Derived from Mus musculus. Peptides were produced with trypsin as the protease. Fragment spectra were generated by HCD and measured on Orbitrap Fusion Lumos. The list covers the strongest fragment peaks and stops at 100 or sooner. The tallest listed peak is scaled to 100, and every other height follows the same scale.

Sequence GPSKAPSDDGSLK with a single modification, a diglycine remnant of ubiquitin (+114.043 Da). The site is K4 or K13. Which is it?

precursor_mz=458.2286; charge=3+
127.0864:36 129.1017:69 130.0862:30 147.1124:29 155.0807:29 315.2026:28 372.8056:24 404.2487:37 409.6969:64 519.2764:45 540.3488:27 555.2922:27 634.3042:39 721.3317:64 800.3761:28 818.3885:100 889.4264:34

It sits on K4: GPSK[+114.0429]APSDDGSLK. The site that agrees with y8++ at 409.6969, y7 at 721.3317 and y8 at 818.3885 is K4 and not K13.

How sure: 99%
Peak assignments:
* 818.39 = y8
* 129.10 = y1-H2O
* 409.70 = y8++
* 721.33 = y7
* 519.28 = y5
* 634.30 = y6
* 404.25 = y4
* 127.09 = a2
* 889.43 = y9
* 130.09 = y1-NH3
* 155.08 = b2
* 147.11 = y1
* 800.38 = y8-H2O
* 555.29 = b5